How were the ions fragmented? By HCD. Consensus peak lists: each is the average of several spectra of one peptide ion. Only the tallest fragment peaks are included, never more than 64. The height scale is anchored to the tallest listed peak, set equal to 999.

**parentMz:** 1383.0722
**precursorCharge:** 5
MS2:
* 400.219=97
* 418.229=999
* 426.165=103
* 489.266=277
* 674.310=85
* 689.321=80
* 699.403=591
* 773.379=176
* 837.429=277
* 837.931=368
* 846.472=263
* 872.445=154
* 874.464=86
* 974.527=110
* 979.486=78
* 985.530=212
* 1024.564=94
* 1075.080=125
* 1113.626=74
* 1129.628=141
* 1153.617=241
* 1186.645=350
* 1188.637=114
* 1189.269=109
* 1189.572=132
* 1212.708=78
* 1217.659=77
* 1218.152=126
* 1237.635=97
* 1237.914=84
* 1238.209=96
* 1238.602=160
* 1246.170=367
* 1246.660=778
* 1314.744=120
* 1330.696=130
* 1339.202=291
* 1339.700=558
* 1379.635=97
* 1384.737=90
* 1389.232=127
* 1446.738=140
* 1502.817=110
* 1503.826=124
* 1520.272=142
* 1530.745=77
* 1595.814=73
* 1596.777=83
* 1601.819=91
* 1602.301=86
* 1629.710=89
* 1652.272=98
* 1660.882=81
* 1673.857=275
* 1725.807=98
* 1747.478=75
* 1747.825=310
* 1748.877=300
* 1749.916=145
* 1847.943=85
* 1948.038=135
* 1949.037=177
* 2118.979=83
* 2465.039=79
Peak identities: y4 at 418.229, y5 +A at 489.266, y7 +PL at 699.403, y8 +F at 846.472, y11 +PSV at 1129.628, y12 +G at 1186.645, y13 +K at 1314.744, y15 +ST at 1502.817, y17 +SA at 1660.882, y18 2+ +S at 874.464, y20 +TV at 1948.038, y20 2+ at 974.527, y24 2+ at 1153.617, y27 2+ +WGQ at 1339.202, b6 at 674.310, b7 +V at 773.379, b8 +V at 872.445, b9 +L at 985.530, b10 +K at 1113.626, b15 at 1673.857, b15 2+ at 837.429, y4-H2O at 400.219, y26-NH3 2+ at 1237.635, internal YFD at 426.165, b15 2+ M+1 at 837.931, y27 2+ M+1 at 1339.700, y15 M+1 at 1503.826, y20 M+1 at 1949.037
ID: DTSKNQVVLKVTNMDPADTATYYC(cam)ARDMIFNFYFDVWGQGTTVTVSSASTKGPSVFPLAPSSK (highly likely)
Modified residues: carbamidomethylation on C24 | Elemental formula: C308H469N77O98S3 | Residues the ladder does not order: D1-Q6, V11-D15, P16-V36, W37-Q39, G40-V43, T44-V45, S47-A48, S49-T50, P53-V55, P57-L58, P60-K63